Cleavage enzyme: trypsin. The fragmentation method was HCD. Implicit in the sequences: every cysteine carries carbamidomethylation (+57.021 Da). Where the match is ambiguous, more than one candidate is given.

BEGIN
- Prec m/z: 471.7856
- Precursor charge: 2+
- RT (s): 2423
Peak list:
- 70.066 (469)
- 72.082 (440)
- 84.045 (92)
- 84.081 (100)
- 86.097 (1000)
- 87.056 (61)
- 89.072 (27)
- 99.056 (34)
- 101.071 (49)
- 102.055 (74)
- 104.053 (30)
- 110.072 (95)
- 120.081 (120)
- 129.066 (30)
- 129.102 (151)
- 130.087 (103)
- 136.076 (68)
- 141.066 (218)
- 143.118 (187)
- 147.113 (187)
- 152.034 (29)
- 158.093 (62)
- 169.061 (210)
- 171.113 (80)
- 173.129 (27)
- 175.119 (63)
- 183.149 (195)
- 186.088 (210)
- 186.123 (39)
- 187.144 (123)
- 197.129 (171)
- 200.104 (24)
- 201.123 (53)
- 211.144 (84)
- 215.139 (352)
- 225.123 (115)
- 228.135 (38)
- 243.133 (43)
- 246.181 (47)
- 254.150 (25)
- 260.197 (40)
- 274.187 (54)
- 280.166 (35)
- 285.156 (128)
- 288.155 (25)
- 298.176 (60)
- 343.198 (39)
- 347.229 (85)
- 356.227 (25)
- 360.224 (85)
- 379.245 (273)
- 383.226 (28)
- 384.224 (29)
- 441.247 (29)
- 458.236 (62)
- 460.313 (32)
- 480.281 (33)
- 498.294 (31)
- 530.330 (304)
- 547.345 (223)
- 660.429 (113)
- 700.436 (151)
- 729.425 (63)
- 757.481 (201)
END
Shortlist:
- ANPLSLSLK (very strong)
Modified residues: none | Mass error: +2.2 ppm | Bond coverage: 7 of 8 | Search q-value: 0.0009
What each peak is:
m/z 70.07: imm. P
m/z 84.08: imm. K-NH3
m/z 86.10: imm. L/I
m/z 87.06: imm. N
m/z 129.10: y1-H2O
m/z 130.09: y1-NH3
m/z 147.11: y1
m/z 158.09: a2
m/z 169.06: b2-NH3
m/z 173.13: internal-LS-CO
m/z 183.15: internal-PL-CO
m/z 186.09: b2
m/z 201.12: internal-LS
m/z 211.14: internal-PL
m/z 260.20: y2
m/z 280.17: internal-PLS-H2O
m/z 288.16: internal-SLS
m/z 298.18: internal-PLS
m/z 347.23: y3
m/z 379.25: y7++
m/z 460.31: y4
m/z 498.29: internal-PLSLS
m/z 547.35: y5
m/z 660.43: y6
m/z 757.48: y7